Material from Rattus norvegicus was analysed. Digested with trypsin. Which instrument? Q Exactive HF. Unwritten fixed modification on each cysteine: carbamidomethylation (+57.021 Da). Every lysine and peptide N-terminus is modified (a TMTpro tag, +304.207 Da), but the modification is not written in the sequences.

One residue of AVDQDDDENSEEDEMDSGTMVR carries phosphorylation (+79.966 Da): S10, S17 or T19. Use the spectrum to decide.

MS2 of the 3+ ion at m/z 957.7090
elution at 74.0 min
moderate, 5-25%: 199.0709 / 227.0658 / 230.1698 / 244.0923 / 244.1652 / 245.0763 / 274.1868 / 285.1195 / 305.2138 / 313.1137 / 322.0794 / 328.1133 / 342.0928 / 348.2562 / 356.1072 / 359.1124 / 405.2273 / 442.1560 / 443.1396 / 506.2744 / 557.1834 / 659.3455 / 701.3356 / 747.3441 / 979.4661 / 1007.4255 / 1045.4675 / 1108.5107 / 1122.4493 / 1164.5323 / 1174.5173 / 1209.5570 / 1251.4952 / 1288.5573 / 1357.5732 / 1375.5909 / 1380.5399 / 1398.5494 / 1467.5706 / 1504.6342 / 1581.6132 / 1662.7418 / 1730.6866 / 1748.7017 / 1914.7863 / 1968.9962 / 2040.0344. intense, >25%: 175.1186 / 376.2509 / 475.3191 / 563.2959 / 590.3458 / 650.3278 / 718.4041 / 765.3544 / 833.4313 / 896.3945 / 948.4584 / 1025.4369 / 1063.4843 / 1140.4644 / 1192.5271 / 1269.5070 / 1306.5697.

Judged by y6 at 650.3278, y7 at 765.3544 and y8 at 896.3945, the fit is to S10 and not to S17. Fits S10, not T19: y6 at 650.3278, y7 at 765.3544 and y8 at 896.3945. The modification is located at S10, i.e. AVDQDDDENS[+79.9663]EEDEMDSGTMVR.

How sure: very high, 99%
Fragment matches: 175.1186 (y1), 227.0658 (int DE-H2O), 244.0923 (int DQ), 245.0763 (int DE), 274.1868 (y2), 305.2138 (tag ion), 348.2562 (a1), 376.2509 (b1), 405.2273 (y3), 475.3191 (b2), 506.2744 (y4), 563.2959 (y5), 590.3458 (b3), 650.3278 (y6), 718.4041 (b4), 747.3441 (y7-H2O), 765.3544 (y7), 833.4313 (b5), 896.3945 (y8), 948.4584 (b6), 1007.4255 (y9-H2O), 1025.4369 (y9), 1045.4675 (b7-H2O), 1063.4843 (b7), 1122.4493 (y10-H2O), 1140.4644 (y10), 1164.5323 (a8), 1174.5173 (b8-H2O), 1192.5271 (b8), 1251.4952 (y11-H2O), 1269.5070 (y11), 1288.5573 (b9-H2O), 1306.5697 (b9), 1375.5909 (b10-H3PO4), 1380.5399 (y12-H2O), 1398.5494 (y12), 1467.5706 (y13-H3PO4), 1504.6342 (b11-H3PO4), 1581.6132 (y14-H3PO4), 1748.7017 (b13-H3PO4)